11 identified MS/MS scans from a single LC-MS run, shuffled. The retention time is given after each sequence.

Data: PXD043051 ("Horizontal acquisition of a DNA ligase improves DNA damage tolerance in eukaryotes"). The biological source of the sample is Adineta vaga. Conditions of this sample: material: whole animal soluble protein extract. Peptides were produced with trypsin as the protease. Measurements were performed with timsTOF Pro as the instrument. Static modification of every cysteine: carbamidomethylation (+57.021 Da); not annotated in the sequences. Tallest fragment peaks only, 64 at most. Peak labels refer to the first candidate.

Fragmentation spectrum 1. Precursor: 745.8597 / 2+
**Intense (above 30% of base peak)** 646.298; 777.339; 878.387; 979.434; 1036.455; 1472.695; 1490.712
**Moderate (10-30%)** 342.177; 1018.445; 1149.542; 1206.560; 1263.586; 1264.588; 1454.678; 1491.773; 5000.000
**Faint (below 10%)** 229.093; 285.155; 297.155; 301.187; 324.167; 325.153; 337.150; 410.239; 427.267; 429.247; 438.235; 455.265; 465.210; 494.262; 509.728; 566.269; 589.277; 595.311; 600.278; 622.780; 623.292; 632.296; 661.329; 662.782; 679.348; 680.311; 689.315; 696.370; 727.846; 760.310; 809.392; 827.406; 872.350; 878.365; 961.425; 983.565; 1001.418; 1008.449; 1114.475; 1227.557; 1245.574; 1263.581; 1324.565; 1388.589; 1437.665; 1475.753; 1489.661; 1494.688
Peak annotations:
301.187 y3
429.247 y4
589.277 y5
646.298 y6
777.339 y7
878.387 y8
979.434 y9
1036.455 y10
1149.542 y11
1206.560 y12
1263.581 y13
632.296 y13++
689.315 y14++
285.155 b3
342.177 b4
455.265 b5
760.310 y7-NH3
961.425 y9-H2O
1018.445 y10-H2O
509.728 y10-H2O++
566.269 y11-H2O++
1245.574 y13-H2O
623.292 y13-H2O++
680.311 y14-H2O++
324.167 b4-H2O
325.153 b4-NH3
438.235 b5-NH3
696.370 b8-H2O
827.406 b9-H2O
427.267 a5
1490.712 p
229.093 NGG internal
Match: LNGGLGTTMGCQGPK (confidence 99%)
Eluted at 30.4 min

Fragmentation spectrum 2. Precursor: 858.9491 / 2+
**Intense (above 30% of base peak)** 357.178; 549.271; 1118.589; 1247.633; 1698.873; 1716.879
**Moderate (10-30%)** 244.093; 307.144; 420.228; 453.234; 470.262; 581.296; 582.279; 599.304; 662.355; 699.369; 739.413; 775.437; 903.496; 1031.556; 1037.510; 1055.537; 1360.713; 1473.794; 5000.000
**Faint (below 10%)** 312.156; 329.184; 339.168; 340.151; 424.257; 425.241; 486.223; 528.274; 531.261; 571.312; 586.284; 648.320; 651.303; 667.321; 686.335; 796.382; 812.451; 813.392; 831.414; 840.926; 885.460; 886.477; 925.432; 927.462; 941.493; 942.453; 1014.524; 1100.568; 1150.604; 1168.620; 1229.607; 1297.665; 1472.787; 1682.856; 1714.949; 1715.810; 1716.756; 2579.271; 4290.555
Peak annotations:
307.144 y2
420.228 y3
549.271 y4
662.355 y5
775.437 y6
903.496 y7
1031.556 y8
1118.589 y9
1247.633 y10
1360.713 y11
1473.794 y12
244.093 b2
357.178 b3
470.262 b4
599.304 b5
686.335 b6
942.453 b8
1055.537 b9
1168.620 b10
1297.665 b11
531.261 y4-H2O
886.477 y7-NH3
1014.524 y8-NH3
1100.568 y9-H2O
339.168 b3-H2O
340.151 b3-NH3
453.234 b4-NH3
581.296 b5-H2O
582.279 b5-NH3
796.382 b7-H2O
925.432 b8-NH3
1150.604 b10-H2O
329.184 a3
571.312 a5
1716.879 p
Match: QDILESQQLIEICK (confidence 99%)
Eluted at 67.5 min

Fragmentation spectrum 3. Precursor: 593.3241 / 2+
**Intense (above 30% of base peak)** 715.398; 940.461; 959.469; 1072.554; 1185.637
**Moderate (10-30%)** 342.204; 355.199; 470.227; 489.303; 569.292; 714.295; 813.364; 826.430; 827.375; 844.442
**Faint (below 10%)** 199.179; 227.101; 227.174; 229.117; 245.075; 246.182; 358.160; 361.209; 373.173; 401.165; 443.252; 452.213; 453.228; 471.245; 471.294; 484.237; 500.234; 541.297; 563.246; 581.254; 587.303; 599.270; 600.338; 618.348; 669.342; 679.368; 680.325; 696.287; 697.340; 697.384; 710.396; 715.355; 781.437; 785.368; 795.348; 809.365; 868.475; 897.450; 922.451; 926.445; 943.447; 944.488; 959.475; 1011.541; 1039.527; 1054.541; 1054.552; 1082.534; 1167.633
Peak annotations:
246.182 y2
361.209 y3
489.303 y4
618.348 y5
715.398 y6
844.442 y7
959.469 y8
1072.554 y9
227.174 b2
342.204 b3
471.245 b4
697.340 b6
940.461 b8
1039.527 b9
471.294 y4-H2O
600.338 y5-H2O
697.384 y6-H2O
826.430 y7-H2O
1054.541 y9-H2O
922.451 b8-H2O
199.179 a2
443.252 a4
669.342 a6
1011.541 a9
1185.637 p
227.101 EP internal
229.117 LD internal
245.075 DE internal
355.199 PEK internal
358.160 LDE internal
373.173 EKD internal
470.227 PEKD internal
484.237 EPEK internal
569.292 PEKDV internal
Match: LLDEPEKDVK (confidence 99%)
Eluted at 21.5 min

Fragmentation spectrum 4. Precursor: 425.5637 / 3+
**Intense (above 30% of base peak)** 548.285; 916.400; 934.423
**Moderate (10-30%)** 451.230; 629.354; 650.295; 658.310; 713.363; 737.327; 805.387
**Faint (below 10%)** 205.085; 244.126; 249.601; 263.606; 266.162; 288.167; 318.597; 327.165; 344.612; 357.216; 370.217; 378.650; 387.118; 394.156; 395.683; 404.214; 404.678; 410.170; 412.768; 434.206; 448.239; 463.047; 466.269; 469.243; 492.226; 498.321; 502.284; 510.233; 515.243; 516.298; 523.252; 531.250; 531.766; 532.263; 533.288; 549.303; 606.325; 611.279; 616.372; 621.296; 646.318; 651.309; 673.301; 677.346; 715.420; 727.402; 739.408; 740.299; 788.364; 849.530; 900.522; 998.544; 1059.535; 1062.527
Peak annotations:
451.230 y3
548.285 y4
805.387 y6
934.423 y7
1062.527 y8
531.766 y8++
727.402 b6
434.206 y3-NH3
788.364 y6-NH3
523.252 y8-NH3++
404.214 b7-NH3++
357.216 VKE internal
Match: IVKEEQPFER (confidence 98%)
Eluted at 18.8 min

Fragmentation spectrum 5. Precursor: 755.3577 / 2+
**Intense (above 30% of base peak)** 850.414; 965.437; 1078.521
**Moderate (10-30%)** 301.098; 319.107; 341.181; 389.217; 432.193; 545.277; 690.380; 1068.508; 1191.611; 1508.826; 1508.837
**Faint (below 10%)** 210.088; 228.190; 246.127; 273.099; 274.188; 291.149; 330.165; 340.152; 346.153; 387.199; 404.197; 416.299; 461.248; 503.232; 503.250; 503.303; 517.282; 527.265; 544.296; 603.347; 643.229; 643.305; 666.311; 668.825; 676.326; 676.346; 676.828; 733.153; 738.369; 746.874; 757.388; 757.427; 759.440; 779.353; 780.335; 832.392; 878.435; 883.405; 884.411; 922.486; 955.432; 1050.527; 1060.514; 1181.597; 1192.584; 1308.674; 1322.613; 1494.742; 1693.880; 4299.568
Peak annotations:
274.188 y2
389.217 y3
603.347 y5
690.380 y6
850.414 y7
965.437 y8
1078.521 y9
1191.611 y10
676.326 y11++
319.107 b3
432.193 b4
545.277 b5
832.392 y7-H2O
1060.514 y9-H2O
301.098 b3-H2O
527.265 b5-H2O
404.197 a4
517.282 a5
330.165 TID internal
676.828 y11++ M+1
Match: GTCIIDCSTIDVR (confidence 99%)
Eluted at 50.6 min

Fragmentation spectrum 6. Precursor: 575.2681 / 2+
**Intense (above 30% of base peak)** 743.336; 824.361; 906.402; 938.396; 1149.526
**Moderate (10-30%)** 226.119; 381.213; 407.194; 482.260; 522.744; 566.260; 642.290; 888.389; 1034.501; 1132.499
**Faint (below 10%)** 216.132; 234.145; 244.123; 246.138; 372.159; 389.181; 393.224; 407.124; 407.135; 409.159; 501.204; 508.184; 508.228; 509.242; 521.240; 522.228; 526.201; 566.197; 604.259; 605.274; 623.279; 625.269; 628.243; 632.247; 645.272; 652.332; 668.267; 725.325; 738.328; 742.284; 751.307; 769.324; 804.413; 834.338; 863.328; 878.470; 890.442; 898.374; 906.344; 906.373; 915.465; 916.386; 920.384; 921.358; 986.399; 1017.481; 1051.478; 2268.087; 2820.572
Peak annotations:
234.145 y2
381.213 y3
482.260 y4
642.290 y5
743.336 y6
906.402 y7
1034.501 y8
407.194 b3
668.267 b5
769.324 b6
916.386 b7
625.269 y5-NH3
725.325 y6-H2O
888.389 y7-H2O
509.242 y8-NH3++
226.119 b2-H2O
389.181 b3-H2O
751.307 b6-H2O
898.374 b7-H2O
986.399 b8-NH3
216.132 a2
566.260 p-H2O++
1149.526 p
Match: DKYTCTFSK (confidence 99%)
Eluted at 13.5 min

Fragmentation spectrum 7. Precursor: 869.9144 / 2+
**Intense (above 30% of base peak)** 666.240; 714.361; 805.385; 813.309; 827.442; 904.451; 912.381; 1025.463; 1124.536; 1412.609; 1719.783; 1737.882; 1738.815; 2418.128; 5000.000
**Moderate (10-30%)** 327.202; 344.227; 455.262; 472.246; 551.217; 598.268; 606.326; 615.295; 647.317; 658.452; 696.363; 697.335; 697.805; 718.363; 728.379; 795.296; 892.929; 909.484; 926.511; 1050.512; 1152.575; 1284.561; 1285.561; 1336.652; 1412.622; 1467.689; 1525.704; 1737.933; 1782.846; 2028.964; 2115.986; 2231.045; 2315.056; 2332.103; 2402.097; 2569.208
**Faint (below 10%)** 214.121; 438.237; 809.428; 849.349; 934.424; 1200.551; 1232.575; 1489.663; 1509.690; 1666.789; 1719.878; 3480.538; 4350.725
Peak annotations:
551.217 y4
666.240 y5
813.309 y6
912.381 y7
1025.463 y8
1124.536 y9
1284.561 y10
1412.622 y11
1525.704 y12
214.121 b2
327.202 b3
455.262 b4
615.295 b5
714.361 b6
827.442 b7
926.511 b8
795.296 y6-H2O
697.805 y11-H2O++
438.237 b4-NH3
598.268 b5-NH3
697.335 b6-NH3
809.428 b7-H2O
909.484 b8-NH3
1738.815 p
Match: VNLQCVLVFDCDEK (confidence 99%)
Eluted at 70.9 min

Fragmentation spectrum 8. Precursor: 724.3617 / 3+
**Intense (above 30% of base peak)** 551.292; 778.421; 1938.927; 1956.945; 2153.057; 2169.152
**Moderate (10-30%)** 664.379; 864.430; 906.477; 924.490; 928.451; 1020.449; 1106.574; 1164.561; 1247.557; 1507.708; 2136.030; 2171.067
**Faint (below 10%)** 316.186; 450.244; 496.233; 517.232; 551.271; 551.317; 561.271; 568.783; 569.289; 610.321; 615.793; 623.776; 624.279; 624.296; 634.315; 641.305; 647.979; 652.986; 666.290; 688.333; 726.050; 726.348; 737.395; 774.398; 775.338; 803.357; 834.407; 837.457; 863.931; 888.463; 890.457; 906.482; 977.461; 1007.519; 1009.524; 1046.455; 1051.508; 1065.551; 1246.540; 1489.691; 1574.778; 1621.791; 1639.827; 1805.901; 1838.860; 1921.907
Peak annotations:
450.244 y3
551.292 y4
664.379 y5
778.421 y6
906.477 y7
1007.519 y8
1639.827 y13
863.931 y14++
928.451 y15++
1956.945 y16
652.986 y16+++
316.186 b3
774.398 b7
1164.561 b10
1507.708 b13
888.463 y7-H2O
569.289 y9-NH3++
1621.791 y13-H2O
1838.860 y15-NH3
1938.927 y16-H2O
624.296 b11-H2O++
688.333 b12-H2O++
1489.691 b13-H2O
2171.067 p
864.430 y14++ M+1
Match: TLTESNKENFTQNITQFR (confidence 99%)
Eluted at 46.4 min

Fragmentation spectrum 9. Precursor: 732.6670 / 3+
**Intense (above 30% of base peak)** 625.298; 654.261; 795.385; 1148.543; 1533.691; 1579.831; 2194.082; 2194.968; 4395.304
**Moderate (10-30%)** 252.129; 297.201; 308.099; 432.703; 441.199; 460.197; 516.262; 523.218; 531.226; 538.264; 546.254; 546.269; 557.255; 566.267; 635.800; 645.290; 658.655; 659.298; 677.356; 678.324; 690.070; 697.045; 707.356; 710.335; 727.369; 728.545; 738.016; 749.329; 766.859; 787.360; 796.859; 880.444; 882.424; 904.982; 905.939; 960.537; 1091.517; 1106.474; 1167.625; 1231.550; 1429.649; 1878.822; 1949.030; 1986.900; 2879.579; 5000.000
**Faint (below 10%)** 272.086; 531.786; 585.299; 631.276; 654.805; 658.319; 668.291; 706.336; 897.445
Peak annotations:
523.218 y4
654.261 y5
880.444 y7
1091.517 y9
546.269 y9++
1148.543 y10
625.298 y11++
766.859 y14++
460.197 b3
1429.649 b13
749.329 y6-H2O
566.267 y10-NH3++
645.290 y12-NH3++
1878.822 y17-H2O
Match: IWCFGPEGTGPNLLMDCTK (confidence 99%)
Eluted at 81.3 min

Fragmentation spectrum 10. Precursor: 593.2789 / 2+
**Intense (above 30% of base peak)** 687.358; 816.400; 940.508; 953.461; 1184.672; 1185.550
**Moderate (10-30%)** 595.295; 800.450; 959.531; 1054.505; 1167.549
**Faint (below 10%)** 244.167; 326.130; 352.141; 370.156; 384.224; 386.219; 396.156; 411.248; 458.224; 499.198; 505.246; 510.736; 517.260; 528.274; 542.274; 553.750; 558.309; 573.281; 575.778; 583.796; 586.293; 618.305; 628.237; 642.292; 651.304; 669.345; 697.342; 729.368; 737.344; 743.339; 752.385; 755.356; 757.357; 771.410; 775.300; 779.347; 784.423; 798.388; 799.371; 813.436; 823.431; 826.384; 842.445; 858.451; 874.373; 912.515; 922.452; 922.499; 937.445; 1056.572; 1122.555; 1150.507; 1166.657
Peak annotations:
411.248 y3
558.309 y4
687.358 y5
816.400 y6
953.461 y7
1054.505 y8
370.156 b3
499.198 b4
628.237 b5
775.300 b6
874.373 b7
669.345 y5-H2O
798.388 y6-H2O
799.371 y6-NH3
352.141 b3-H2O
1185.550 p
Match: MTHEEFVHR (confidence 99%)
Eluted at 8.3 min

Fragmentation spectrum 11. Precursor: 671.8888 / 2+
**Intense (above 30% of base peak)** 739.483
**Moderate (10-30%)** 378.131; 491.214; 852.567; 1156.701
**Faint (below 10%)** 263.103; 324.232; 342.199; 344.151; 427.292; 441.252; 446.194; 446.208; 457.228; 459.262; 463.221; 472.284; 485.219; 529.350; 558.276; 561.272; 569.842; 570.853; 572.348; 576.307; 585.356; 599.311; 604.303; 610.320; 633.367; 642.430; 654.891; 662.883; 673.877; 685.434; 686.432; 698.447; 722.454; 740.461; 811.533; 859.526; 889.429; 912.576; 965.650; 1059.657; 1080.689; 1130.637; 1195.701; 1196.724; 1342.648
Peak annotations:
529.350 y4
642.430 y5
739.483 y6
852.567 y7
965.650 y8
1080.689 y9
1195.701 y10
263.103 b2
378.131 b3
491.214 b4
604.303 b5
722.454 y6-NH3
463.221 a4
576.307 a5
662.883 p-H2O++
457.228 DDLL internal
Match: FDDLLPILIQR (confidence 99%)
Eluted at 86.0 min